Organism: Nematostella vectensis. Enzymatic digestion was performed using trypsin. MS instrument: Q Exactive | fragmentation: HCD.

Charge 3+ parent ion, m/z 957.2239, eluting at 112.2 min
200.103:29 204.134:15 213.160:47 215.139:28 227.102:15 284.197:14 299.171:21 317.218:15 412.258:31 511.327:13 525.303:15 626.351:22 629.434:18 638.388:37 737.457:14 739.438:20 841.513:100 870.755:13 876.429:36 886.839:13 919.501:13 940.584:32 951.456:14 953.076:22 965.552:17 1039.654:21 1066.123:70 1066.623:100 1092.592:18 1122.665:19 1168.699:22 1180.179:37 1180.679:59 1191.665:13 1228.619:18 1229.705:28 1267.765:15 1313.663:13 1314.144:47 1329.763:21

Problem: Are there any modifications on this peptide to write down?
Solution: No modifications to list.

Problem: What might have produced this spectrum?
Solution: LVAQVDLPEPVKVDVVEVVPDKAILGK
Estimated confidence: almost certain

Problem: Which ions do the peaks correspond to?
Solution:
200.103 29 AQ internal
204.134 15 y(2)
213.160 47 b(2)
215.139 28 unknown
227.102 15 PE internal
284.197 14 b(3)
299.171 21 VAQ internal
317.218 15 y(3)
412.258 31 b(4)
511.327 13 b(5)
525.303 15 PDKAI internal
626.351 22 b(6)
629.434 18 y(6)
638.388 37 PVKVDV internal
737.457 14 unknown
739.438 20 b(7)
841.513 100 y(8)
870.755 13 unknown
876.429 36 unknown
886.839 13 unknown
919.501 13 unknown
940.584 32 y(9)
951.456 14 unknown
953.076 22 y(18)++
965.552 17 b(18)++
1039.654 21 y(10)
1066.123 70 y(20)++
1066.623 100 y(20)++ isotope
1092.592 18 unknown
1122.665 19 y(21)++
1168.699 22 y(11)
1180.179 37 y(22)++
1180.679 59 y(22)++ isotope
1191.665 13 unknown
1228.619 18 unknown
1229.705 28 y(23)++
1267.765 15 y(12)
1313.663 13 unknown
1314.144 47 unknown
1329.763 21 unknown

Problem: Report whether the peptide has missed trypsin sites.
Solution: 2 found, after K12 and K22.

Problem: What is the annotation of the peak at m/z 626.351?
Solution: The peak at m/z 626.351 is b(6): the first 6 residues (LVAQVD), charge 1+.

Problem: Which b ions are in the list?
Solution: b2, b3, b4, b5, b6, b7 and b18.